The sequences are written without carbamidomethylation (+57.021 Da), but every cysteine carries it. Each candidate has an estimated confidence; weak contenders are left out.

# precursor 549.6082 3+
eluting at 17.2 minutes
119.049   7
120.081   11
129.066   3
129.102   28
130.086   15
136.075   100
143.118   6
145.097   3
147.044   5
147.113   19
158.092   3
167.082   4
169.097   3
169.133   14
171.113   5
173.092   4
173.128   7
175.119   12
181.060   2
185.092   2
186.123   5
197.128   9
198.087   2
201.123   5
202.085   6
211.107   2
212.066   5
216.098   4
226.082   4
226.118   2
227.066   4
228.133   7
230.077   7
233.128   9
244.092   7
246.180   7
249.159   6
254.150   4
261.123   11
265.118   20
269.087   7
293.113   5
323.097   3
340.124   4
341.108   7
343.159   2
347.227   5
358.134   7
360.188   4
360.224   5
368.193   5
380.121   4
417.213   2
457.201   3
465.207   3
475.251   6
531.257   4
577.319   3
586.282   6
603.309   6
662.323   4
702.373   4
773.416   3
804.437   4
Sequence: YPVGNNQTAVQDNVK
Estimated confidence: 99%
Monoisotopic mass: 1645.8060 Da
Precursor mass error: -2.0 ppm
Matched intensity: 65%
From protein: Aquaporin-1 (AQP1, P29972)
Position in protein: 37-51
Residues whose order the peaks leave open: Y1-P2, N6-T8
Identified fragments: 147.113 is y1, 246.180 is y2, 360.224 is y3, 475.251 is y4, 603.309 is y5, 702.373 is y6, 773.416 is y7, 261.123 is b2, 360.188 is b3, 417.213 is b4, 531.257 is b5, 129.102 is y1-H2O, 130.086 is y1-NH3, 586.282 is y5-NH3, 233.128 is a2, 143.118 is AV-CO internal, 145.097 is TA-CO internal, 169.133 is PV-CO internal, 171.113 is AV internal, 173.092 is TA internal, 197.128 is PV internal, 216.098 is QD-CO internal, 228.133 is VQ internal, 230.077 is DN internal, 244.092 is QD internal, 254.150 is PVG internal, 343.159 is VQD internal, 358.134 is QDN internal, 368.193 is PVGN internal, 457.201 is VQDN internal, 136.075 is immonium Y

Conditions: The sample under study is from Homo sapiens. Recorded for this sample: material: urinary exosomes. Proteins were cut into peptides with trypsin. The peptide ions were fragmented by HCD.